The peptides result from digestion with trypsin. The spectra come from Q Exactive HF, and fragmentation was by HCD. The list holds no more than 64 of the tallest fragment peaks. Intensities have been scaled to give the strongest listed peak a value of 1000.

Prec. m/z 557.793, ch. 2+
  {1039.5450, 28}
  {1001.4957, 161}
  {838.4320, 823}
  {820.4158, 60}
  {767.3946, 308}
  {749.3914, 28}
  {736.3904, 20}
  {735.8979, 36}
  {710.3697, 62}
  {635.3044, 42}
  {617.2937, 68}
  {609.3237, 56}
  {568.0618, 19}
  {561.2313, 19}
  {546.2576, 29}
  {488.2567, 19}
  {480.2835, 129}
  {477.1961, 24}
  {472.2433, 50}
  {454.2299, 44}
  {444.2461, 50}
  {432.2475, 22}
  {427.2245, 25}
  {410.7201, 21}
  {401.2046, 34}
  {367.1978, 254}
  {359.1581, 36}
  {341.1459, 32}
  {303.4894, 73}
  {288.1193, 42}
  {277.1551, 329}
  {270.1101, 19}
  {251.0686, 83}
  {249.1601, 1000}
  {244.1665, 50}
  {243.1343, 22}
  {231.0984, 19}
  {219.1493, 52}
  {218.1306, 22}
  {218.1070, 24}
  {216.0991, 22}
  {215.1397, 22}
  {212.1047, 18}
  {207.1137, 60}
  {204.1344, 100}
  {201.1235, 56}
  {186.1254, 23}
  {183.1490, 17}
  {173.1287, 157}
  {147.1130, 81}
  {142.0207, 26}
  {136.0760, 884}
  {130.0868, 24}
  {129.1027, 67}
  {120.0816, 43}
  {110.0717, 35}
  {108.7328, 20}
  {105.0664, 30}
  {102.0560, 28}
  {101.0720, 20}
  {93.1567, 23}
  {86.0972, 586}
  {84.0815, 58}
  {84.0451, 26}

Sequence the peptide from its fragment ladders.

The 2+ precursor ion, m/z 557.793, has neutral mass 1113.571 Da.

y ladder, read from the C-terminal end, beginning with water plus a proton (19.018):
y1 147.1130: +128.0952 = K
y2 204.1344: +57.0214 = G
y3 367.1978: +163.0634 = Y
y4 480.2835: +113.0857 = L/I
y5 609.3237: +129.0402 = E
y6 710.3697: +101.0460 = T
y7 767.3946: +57.0249 = G
y8 838.4320: +71.0374 = A
y9 1001.4957: +163.0637 = Y
Mass difference, last y ion to MH+: 113.08 = L/I

In the b series, reading runs from the N-terminus and begins at a proton (1.007):
b2 277.1551: +276.1478 = a gap (could be L/I + Y, in either order)
b? 635.3044: +358.1493 = an unread stretch

Result: LYAGTELYGK, 1113.571 Da (calculated). Telling L from I takes more than these masses.

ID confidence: confident, 99%
Interpreted peaks:
* 147.11 = y1
* 204.13 = y2
* 367.20 = y3
* 480.28 = y4
* 609.32 = y5
* 710.37 = y6
* 767.39 = y7
* 838.43 = y8
* 1001.50 = y9
* 277.16 = b2
* 635.30 = b6
* 129.10 = y1-H2O
* 130.09 = y1-NH3
* 186.13 = y2-H2O
* 820.42 = y8-H2O
* 617.29 = b6-H2O
* 249.16 = a2
* 215.14 = int EL-CO
* 231.10 = int TE
* 243.13 = int EL
* 270.11 = int GTE-H2O
* 288.12 = int GTE
* 359.16 = int AGTE
* 401.20 = int GTEL
* 84.05 = immonium E-H2O
* 84.08 = immonium K-NH3
* 86.10 = immonium L/I
* 102.06 = immonium E
* 136.08 = immonium Y